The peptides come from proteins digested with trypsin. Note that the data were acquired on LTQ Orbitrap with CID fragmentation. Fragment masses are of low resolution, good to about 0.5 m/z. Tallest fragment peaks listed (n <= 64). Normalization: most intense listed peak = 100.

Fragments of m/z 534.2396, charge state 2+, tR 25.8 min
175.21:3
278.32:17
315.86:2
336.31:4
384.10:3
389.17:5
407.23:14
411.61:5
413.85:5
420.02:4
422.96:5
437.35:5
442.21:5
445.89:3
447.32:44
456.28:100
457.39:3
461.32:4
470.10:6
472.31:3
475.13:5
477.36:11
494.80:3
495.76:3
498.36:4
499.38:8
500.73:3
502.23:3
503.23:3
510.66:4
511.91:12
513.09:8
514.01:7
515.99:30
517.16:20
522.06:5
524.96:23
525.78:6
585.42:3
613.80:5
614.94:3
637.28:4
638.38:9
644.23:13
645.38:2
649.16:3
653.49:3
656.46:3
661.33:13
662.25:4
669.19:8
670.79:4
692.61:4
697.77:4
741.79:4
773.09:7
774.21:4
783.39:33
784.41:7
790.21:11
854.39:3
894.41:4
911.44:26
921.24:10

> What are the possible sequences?
GVQNMMEMK, probability 99%

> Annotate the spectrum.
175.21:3 ?
278.32:17 y2+
315.86:2 ?
336.31:4 ?
384.10:3 ?
389.17:5 y3-H2O+
407.23:14 y3+
411.61:5 ?
413.85:5 ?
420.02:4 ?
422.96:5 ?
437.35:5 ?
442.21:5 ?
445.89:3 ?
447.32:44 y7-H2O++
456.28:100 y7++
457.39:3 ?
461.32:4 ?
470.10:6 ?
472.31:3 ?
475.13:5 ?
477.36:11 ?
494.80:3 ?
495.76:3 ?
498.36:4 ?
499.38:8 ?
500.73:3 ?
502.23:3 ?
503.23:3 ?
510.66:4 ?
511.91:12 ?
513.09:8 ?
514.01:7 ?
515.99:30 ?
517.16:20 ?
522.06:5 ?
524.96:23 ?
525.78:6 ?
585.42:3 ?
613.80:5 ?
614.94:3 ?
637.28:4 ?
638.38:9 ?
644.23:13 b6-NH3+
645.38:2 b6-NH3+ isotope
649.16:3 ?
653.49:3 ?
656.46:3 ?
661.33:13 b6+
662.25:4 b6+ isotope
669.19:8 y5+
670.79:4 ?
692.61:4 ?
697.77:4 ?
741.79:4 ?
773.09:7 ?
774.21:4 ?
783.39:33 y6+
784.41:7 y6+ isotope
790.21:11 b7+
854.39:3 ?
894.41:4 y7-NH3+
911.44:26 y7+
921.24:10 b8+

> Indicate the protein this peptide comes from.
Elongation factor 2 (Tb10.70.2650, Q38BE4), residues 656 to 664.